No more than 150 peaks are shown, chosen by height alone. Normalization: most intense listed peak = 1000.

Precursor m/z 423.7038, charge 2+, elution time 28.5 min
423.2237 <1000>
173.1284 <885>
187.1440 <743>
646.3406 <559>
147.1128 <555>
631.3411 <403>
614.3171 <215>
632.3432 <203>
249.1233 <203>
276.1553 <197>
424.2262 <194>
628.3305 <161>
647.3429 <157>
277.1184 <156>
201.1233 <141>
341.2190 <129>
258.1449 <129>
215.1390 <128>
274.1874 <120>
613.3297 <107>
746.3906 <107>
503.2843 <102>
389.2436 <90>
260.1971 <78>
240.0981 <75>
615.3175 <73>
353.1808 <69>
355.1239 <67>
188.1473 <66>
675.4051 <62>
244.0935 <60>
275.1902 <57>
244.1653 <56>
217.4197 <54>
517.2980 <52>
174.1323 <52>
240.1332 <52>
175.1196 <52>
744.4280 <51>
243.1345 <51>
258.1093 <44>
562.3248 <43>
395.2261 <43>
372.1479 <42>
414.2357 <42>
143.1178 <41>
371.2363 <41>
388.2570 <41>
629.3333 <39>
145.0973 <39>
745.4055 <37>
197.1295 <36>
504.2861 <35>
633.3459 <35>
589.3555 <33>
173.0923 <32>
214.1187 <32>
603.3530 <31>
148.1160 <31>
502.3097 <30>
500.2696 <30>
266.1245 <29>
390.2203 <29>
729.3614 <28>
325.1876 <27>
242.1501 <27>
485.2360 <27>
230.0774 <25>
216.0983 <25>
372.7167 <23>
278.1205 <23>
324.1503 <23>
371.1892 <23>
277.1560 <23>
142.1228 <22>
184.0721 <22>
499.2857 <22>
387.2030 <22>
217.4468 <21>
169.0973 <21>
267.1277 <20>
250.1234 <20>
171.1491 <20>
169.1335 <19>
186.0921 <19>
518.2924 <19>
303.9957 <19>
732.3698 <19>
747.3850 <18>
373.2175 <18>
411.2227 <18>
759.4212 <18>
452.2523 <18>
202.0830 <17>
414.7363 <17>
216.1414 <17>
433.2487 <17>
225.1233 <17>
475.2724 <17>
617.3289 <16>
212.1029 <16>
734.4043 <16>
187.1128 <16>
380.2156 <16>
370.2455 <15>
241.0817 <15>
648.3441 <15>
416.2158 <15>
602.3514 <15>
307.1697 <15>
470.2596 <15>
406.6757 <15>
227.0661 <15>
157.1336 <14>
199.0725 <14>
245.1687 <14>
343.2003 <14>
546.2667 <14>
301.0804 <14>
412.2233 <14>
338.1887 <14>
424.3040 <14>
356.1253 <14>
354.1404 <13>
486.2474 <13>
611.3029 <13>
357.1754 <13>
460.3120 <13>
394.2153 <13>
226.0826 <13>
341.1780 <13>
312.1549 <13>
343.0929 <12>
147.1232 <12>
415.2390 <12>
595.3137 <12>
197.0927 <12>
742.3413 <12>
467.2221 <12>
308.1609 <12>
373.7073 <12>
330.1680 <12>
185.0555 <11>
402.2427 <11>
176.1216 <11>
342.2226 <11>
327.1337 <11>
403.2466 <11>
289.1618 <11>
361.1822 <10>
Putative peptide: NDFEPPK
How sure: good, 90%
Formula: C38H55N9O13
Monoisotopic mass: 845.3919 Da
Protein: Myosin IXB (MYO9B, E1BNV7)
Residues: 1607-1613
Neutral mass: 845.393 Da
Identified fragments: y1 at 147.11, y1 M+1 at 148.12, a2 at 202.08, b2 at 230.08, y2 at 244.17, y2 M+1 at 245.17, y3 at 341.22, y3 M+1 at 342.22, y4-18 at 452.25, y4 at 470.26, y5 at 617.33

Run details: Sample source (organism): Bos taurus. Conditions of this sample: material: testes parenchyma. Cleavage enzyme: trypsin. Spectra were acquired by HCD fragmentation; the instrument was Q Exactive.